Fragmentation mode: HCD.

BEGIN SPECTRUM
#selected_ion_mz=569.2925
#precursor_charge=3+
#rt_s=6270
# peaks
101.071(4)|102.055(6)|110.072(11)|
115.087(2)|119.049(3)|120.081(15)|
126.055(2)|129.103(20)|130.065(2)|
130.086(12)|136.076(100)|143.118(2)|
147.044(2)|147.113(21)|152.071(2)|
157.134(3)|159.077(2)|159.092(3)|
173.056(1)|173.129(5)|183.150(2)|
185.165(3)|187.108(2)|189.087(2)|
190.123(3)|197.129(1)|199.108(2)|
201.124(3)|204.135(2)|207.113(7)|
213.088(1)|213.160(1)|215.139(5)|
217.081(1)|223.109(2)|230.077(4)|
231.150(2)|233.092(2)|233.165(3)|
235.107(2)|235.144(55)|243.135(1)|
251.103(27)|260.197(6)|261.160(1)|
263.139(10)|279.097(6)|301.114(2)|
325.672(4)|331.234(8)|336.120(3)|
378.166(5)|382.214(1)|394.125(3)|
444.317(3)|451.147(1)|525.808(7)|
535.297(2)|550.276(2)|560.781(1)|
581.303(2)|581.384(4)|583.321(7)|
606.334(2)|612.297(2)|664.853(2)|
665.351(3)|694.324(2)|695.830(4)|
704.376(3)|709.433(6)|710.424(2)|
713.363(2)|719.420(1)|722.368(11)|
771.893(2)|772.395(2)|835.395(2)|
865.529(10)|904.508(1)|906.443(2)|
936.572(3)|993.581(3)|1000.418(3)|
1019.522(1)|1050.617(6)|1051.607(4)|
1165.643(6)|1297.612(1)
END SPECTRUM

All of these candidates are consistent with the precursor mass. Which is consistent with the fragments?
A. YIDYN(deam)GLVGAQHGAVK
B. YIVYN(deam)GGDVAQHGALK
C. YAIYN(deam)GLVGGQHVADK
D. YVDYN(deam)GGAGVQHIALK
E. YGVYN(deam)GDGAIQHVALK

Answer: D (YVDYN(deam)GGAGVQHIALK).

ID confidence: firm
Interpreted peaks: 136.076 imm(Y), 235.144 a2, 251.103 internal DY-CO, 147.113 y1, 129.103 y1-H2O, 130.086 y1-NH3, 110.072 imm(H), 722.368 y14^2+, 263.139 b2, 865.529 y8, 331.234 y3, 525.808 y11^2+, 583.321 y12^2+, 260.197 y2, 709.433 y6, 1050.617 y11, 1165.643 y12, 279.097 internal DY, 378.166 b3, 581.384 y5, 101.071 imm(Q), 230.077 internal N(deam)GG, 936.572 y9, 993.581 y10, 336.120 internal YN(deam)G, 444.317 y4, 665.351 y13^2+ M+1, 394.125 internal DYN(deam), 664.853 y13^2+, 772.395 y15^2+ M+1, 713.363 y14-H2O^2+, 771.893 y15^2+, 301.114 internal N(deam)GGA, 173.056 internal N(deam)G, 451.147 internal DYN(deam)G